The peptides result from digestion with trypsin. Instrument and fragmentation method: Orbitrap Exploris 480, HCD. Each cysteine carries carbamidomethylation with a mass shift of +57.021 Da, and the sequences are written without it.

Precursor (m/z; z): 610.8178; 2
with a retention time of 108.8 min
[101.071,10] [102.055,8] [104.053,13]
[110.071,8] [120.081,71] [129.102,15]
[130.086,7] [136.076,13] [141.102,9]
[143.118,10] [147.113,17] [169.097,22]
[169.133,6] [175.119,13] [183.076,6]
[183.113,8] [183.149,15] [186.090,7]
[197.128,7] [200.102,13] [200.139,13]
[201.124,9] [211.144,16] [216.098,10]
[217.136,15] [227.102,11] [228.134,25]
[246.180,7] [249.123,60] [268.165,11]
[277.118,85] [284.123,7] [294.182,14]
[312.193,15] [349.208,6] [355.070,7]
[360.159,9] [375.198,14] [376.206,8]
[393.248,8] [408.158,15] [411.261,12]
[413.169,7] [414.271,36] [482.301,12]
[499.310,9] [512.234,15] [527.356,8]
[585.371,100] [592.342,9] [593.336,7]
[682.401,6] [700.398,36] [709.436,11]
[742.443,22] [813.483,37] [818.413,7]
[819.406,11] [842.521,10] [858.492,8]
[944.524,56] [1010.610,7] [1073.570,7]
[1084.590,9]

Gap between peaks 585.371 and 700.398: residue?
Here the gap is 115.027, a match for aspartate (D) with its residue mass of 115.027.

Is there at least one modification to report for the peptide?
No, none to report.

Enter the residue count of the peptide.
The peptide is 10 residues long.

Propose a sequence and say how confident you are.
FEMLDPLTVR, near certain

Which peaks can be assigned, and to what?
175.119 = y1+, 585.371 = y5+, 700.398 = y6+, 813.483 = y7+, 944.524 = y8+, 1073.570 = y9+, 277.118 = b2+, 408.158 = b3+, 249.123 = a2+, 183.113 = TV-H2O internal, 183.149 = PL-CO internal, 201.124 = TV internal, 211.144 = PL internal, 294.182 = PLT-H2O internal, 312.193 = PLT internal, 360.159 = MLD internal, 411.261 = PLTV internal, 102.055 = immonium E, 104.053 = immonium M, 120.081 = immonium F